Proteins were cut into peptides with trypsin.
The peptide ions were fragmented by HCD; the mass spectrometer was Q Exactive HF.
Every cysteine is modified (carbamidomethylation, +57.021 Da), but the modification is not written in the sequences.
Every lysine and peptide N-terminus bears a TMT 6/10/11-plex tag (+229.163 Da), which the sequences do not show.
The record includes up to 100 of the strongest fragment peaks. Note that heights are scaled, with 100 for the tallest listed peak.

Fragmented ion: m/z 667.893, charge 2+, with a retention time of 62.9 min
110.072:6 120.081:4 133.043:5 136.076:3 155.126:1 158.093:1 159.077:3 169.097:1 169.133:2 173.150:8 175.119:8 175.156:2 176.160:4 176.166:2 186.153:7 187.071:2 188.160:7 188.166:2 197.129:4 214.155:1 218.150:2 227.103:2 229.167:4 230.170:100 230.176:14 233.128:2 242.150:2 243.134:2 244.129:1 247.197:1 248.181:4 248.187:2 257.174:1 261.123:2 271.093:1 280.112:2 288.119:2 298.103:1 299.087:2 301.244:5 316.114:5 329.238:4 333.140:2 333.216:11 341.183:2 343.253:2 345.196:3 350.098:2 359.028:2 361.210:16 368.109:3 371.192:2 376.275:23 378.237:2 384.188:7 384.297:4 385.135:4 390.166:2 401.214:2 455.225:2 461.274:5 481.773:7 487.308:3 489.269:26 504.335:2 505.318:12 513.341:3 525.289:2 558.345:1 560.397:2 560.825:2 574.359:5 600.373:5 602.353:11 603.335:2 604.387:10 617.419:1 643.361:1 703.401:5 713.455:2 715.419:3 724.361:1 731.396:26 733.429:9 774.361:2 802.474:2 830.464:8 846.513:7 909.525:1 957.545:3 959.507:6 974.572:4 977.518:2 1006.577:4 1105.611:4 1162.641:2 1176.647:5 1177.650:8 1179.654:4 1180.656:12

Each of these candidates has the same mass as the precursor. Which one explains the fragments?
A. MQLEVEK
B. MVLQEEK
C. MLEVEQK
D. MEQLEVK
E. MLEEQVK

(A)
Matched b and y ions per candidate: 12 for A, 6 for B, 6 for C, 6 for D and 5 for E.

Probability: 99%
Peak assignments: whole tag at 230.170, a1 at 333.216, b1 at 361.210, internal QLE at 371.192, y1 at 376.275, a2 at 461.274, y2-18 at 487.308, b2 at 489.269, y2 at 505.318, a3 at 574.359, b3 at 602.353, y3 at 604.387, a4 at 703.401, y4-18 at 715.419, b4 at 731.396, y4 at 733.429, a5 at 802.474, b5 at 830.464, y5 at 846.513, y6-17 at 957.545, b6 at 959.507, y6 at 974.572